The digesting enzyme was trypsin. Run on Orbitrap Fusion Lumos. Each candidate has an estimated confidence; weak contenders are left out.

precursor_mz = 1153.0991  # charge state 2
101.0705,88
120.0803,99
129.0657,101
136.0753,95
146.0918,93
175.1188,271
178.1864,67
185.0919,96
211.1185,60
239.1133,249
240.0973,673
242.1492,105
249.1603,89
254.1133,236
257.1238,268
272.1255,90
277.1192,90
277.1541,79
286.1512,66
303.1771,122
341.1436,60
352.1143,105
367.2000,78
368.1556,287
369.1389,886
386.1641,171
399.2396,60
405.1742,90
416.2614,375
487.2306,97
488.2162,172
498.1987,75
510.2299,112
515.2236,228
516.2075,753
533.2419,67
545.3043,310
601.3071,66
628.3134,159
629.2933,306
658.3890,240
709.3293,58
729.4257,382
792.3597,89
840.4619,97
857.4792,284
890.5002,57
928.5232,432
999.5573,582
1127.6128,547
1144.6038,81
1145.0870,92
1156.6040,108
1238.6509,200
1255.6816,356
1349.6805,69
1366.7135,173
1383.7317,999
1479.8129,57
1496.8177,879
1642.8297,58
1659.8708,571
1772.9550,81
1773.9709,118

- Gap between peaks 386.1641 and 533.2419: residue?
  Delta = 147.0778; match: phenylalanine (F) (residue mass 147.0684).

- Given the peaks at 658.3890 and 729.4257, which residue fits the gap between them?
  The separation is 71.0367, consistent with alanine (A) at residue mass 71.0371.

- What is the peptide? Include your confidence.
  QQEFLYLQQQAAQALELQR
Match confidence: 99%

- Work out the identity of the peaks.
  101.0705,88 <a1>
120.0803,99 <imm(F)>
129.0657,101 <unassigned>
136.0753,95 <imm(Y)>
146.0918,93 <unassigned>
175.1188,271 <y1>
178.1864,67 <unassigned>
185.0919,96 <unassigned>
211.1185,60 <unassigned>
239.1133,249 <b2-H2O>
240.0973,673 <b2-NH3>
242.1492,105 <int(LQ)>
249.1603,89 <int(LY-CO)>
254.1133,236 <unassigned>
257.1238,268 <b2>
272.1255,90 <unassigned>
277.1192,90 <int(EF)>
277.1541,79 <int(LY)>
286.1512,66 <y2-NH3>
303.1771,122 <y2>
341.1436,60 <unassigned>
352.1143,105 <unassigned>
367.2000,78 <unassigned>
368.1556,287 <b3-H2O>
369.1389,886 <b3-NH3>
386.1641,171 <b3>
399.2396,60 <y3-NH3>
405.1742,90 <int(QEF)>
416.2614,375 <y3>
487.2306,97 <unassigned>
488.2162,172 <unassigned>
498.1987,75 <unassigned>
510.2299,112 <unassigned>
515.2236,228 <b4-H2O>
516.2075,753 <b4-NH3>
533.2419,67 <b4>
545.3043,310 <y4>
601.3071,66 <unassigned>
628.3134,159 <b5-H2O>
629.2933,306 <b5-NH3>
658.3890,240 <y5>
709.3293,58 <unassigned>
729.4257,382 <y6>
792.3597,89 <b6-NH3>
840.4619,97 <y7-NH3>
857.4792,284 <y7>
890.5002,57 <unassigned>
928.5232,432 <y8>
999.5573,582 <y9>
1127.6128,547 <y10>
1144.6038,81 <unassigned>
1145.0870,92 <unassigned>
1156.6040,108 <unassigned>
1238.6509,200 <y11-NH3>
1255.6816,356 <y11>
1349.6805,69 <unassigned>
1366.7135,173 <y12-NH3>
1383.7317,999 <y12>
1479.8129,57 <unassigned>
1496.8177,879 <y13>
1642.8297,58 <unassigned>
1659.8708,571 <y14>
1772.9550,81 <y15>
1773.9709,118 <y15 isotope>

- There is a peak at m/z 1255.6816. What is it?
  It is y11 at m/z 1255.6816: the last 11 residues (QQAAQALELQR), charge 1+.

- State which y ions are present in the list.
  y1, y2, y3, y4, y5, y6, y7, y8, y9, y10, y11, y12, y13, y14 and y15.

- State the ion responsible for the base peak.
  The identity of the m/z 1383.7317 peak is y12: the last 12 residues (QQQAAQALELQR), charge 1+.